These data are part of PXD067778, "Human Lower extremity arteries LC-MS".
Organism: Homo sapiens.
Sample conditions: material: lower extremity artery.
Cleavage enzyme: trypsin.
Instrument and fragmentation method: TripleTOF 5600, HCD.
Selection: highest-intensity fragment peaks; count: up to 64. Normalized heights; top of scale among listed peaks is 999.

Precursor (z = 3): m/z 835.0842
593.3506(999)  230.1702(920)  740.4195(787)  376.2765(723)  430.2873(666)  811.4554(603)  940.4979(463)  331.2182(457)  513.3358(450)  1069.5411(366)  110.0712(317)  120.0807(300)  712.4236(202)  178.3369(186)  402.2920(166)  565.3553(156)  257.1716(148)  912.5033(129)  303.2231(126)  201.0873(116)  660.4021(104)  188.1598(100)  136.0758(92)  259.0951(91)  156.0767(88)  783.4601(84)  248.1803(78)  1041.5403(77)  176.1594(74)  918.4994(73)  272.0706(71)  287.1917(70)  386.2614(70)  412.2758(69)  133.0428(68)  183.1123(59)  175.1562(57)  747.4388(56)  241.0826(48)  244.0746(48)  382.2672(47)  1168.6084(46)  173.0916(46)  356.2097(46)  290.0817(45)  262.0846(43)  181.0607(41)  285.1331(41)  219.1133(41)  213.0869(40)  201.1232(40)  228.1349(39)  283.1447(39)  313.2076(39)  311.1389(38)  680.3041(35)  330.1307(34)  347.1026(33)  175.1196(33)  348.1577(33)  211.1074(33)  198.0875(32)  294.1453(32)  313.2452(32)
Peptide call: [+229.1629]-TVYFAEEVQC[+57.0215]EGNSFHK[+229.1629]
Assignment confidence: 99%
Formula: C106[13C]8H169N25[15N]2O34S
Theoretical neutral mass: 2502.2255 Da
Mass error: +2.1 ppm
Matched intensity: 88%
Backbone bonds with an ion: 13 of 16
Source protein: Cysteine and glycine-rich protein 1 (CSRP1, P21291)
Position in protein: 16-32
Protein's organism: Homo sapiens
Measured neutral mass: 2502.231 Da
Peaks accounted for:
593.3506(999) [b3]  230.1702(920) [cleaved tag]  740.4195(787) [b4]  376.2765(723) [y1]  430.2873(666) [b2]  811.4554(603) [b5]  940.4979(463) [b6]  331.2182(457) [b1]  513.3358(450) [y2]  1069.5411(366) [b7]  110.0712(317) [imm H]  120.0807(300) [imm F]  712.4236(202) [a4]  178.3369(186) [?]  402.2920(166) [a2]  565.3553(156) [a3]  257.1716(148) [y2²⁺]  912.5033(129) [a6]  303.2231(126) [a1]  201.0873(116) [internal-AE]  660.4021(104) [y3]  188.1598(100) [?]  136.0758(92) [imm Y]  259.0951(91) [internal-EE]  156.0767(88) [?]  783.4601(84) [a5]  248.1803(78) [?]  1041.5403(77) [a7]  176.1594(74) [?]  918.4994(73) [y6]  272.0706(71) [internal-C[+57.0215]E-H2O]  287.1917(70) [?]  386.2614(70) [?]  412.2758(69) [b2-H2O]  133.0428(68) [imm C(cam)]  183.1123(59) [?]  175.1562(57) [?]  747.4388(56) [y4]  241.0826(48) [internal-EE-H2O]  244.0746(48) [?]  382.2672(47) [?]  1168.6084(46) [b8]  173.0916(46) [internal-AE-CO]  356.2097(46) [?]  290.0817(45) [internal-C[+57.0215]E]  262.0846(43) [internal-C[+57.0215]E-CO]  181.0607(41) [?]  285.1331(41) [internal-FH]  219.1133(41) [internal-FA]  213.0869(40) [?]  201.1232(40) [?]  228.1349(39) [internal-VQ]  283.1447(39) [internal-YF-CO]  313.2076(39) [?]  311.1389(38) [internal-YF]  680.3041(35) [?]  330.1307(34) [internal-AEE]  347.1026(33) [internal-C[+57.0215]EG]  175.1196(33) [?]  348.1577(33) [internal-FAE]  211.1074(33) [?]  198.0875(32) [?]  294.1453(32) [?]  313.2452(32) [?]